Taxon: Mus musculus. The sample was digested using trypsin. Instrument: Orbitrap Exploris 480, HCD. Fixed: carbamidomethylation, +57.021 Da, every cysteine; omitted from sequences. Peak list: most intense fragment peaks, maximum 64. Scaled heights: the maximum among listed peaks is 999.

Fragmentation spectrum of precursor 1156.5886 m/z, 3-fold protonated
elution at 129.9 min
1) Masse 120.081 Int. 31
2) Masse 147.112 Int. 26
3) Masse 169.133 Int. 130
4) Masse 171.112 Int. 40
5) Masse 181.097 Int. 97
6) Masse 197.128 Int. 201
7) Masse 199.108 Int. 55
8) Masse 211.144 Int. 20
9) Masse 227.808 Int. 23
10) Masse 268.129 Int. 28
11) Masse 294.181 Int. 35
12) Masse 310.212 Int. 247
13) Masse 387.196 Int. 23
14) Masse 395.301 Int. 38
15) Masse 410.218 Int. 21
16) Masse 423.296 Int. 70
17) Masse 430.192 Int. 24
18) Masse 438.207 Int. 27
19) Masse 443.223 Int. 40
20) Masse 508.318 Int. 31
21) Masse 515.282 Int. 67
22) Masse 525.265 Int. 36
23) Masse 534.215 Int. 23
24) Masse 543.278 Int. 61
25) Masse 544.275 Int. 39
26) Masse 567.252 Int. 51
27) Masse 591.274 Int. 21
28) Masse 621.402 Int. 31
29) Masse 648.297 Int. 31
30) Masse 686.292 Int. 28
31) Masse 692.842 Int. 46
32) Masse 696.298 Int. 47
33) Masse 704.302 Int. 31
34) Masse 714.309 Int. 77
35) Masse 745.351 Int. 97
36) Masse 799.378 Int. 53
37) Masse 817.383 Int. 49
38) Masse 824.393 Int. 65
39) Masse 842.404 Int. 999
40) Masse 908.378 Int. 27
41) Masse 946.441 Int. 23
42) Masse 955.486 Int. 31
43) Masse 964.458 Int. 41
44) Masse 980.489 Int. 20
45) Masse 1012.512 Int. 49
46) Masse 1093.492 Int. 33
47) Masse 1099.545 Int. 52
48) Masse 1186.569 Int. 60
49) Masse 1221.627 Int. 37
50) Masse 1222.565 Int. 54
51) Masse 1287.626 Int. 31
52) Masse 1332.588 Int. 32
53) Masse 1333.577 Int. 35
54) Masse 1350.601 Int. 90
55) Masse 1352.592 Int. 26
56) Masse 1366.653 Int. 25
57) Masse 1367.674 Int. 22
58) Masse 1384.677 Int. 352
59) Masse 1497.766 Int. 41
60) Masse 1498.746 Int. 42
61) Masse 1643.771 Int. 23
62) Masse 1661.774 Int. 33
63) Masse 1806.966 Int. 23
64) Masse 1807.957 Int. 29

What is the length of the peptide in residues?
The peptide has 32 residues.

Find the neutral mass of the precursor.
It comes to 3466.744 Da, via (m/z − 1.00728) × 3.

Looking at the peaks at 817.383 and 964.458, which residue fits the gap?
The gap is 147.075, which matches phenylalanine (F), residue mass 147.068.

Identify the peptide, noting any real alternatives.
GGSLQTCIFEEQPTLPVLLPTSSGLPPGWEEK (confidence 99%)

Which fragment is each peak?
842.404 y_7, 1384.677 y_13, 310.212 internal LPV, 197.128 internal PV, 169.133 internal PV-28, 745.351 y_6, 181.097 internal PT-18, 1350.601 b_12, 423.296 internal LPVL, 824.393 y_7-18, 543.278 internal PTSSGL, 1186.569 y_11, 199.108 internal PT, 799.378 b_8-18, 1099.545 y_10, 567.252 internal PPGWE, 817.383 b_8, 1012.512 y_9, 696.298 internal PPGWEE, 692.842 y_13^2, 1497.766 y_14, 964.458 b_9, 171.112 internal GL, 443.223 b_5, 544.275 b_6, 1333.577 b_12-17, 1093.492 b_10, 1661.774 b_15, 1332.588 b_12-18, 955.486 y_8, 1287.626 y_12, 648.297 y_5, 120.081 imm. F, 704.302 b_7, 1807.957 y_17 isotope, 686.292 b_7-18, 147.112 y_1, 1366.653 y_13-18, 430.192 internal PTSSG, 1643.771 b_15-18, 1806.966 y_17, 534.215 internal FEEQ, 946.441 b_9-18, 591.274 y_4, 211.144 internal LP